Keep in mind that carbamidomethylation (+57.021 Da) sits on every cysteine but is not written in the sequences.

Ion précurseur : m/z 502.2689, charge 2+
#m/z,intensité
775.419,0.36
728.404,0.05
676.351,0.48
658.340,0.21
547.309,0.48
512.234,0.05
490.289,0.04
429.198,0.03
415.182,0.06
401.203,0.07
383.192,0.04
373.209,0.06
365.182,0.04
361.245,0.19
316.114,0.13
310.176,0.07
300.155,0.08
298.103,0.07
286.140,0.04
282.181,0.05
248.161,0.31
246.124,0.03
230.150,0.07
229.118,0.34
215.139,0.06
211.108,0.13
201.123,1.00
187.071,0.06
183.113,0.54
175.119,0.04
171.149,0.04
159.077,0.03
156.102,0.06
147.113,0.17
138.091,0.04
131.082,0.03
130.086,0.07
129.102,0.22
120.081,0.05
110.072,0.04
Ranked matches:
1. EVVEGELTK	near certain, 99%
PTMs: none
Elemental formula: C43H74N10O17
Monoisotopic mass: 1002.5233 Da
Precursor mass error: -0.1 ppm
Intensity explained: 80%
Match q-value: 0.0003
Fragment annotation:
| m/z | ion |
|---|---|
| 201.123 | a2 |
| 676.351 | y6 |
| 547.309 | y5 |
| 775.419 | y7 |
| 229.118 | b2 |
| 248.161 | y2 |
| 129.102 | y1-H2O |
| 658.340 | y6-H2O |
| 361.245 | y3 |
| 147.113 | y1 |
| 211.108 | b2-H2O |
| 316.114 | int EGE |
| 300.155 | int GEL |
| 401.203 | int GELT |
| 310.176 | b3-H2O |
| 130.086 | y1-NH3 |
| 230.150 | y2-H2O |
| 298.103 | int EGE-H2O |
| 415.182 | int VEGE |
| 187.071 | int EG |
| 215.139 | int LT |
| 286.140 | int VEG |
| 490.289 | y4 |
| 429.198 | int EGEL |
| 159.077 | int EG-CO |

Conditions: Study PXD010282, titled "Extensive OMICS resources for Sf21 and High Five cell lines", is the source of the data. Species in the dataset: Spodoptera frugiperda and Trichoplusia ni. Sample details: strain: Sf21; material: cells; extract: tryptic peptides, high pH reversed-phase prefractionated; method: MaxQuant Andromeda peak list, HCD FTMS. Digestion protease: trypsin. Where isotope peaks gave a fragment's charge, it was converted to its singly charged m/z.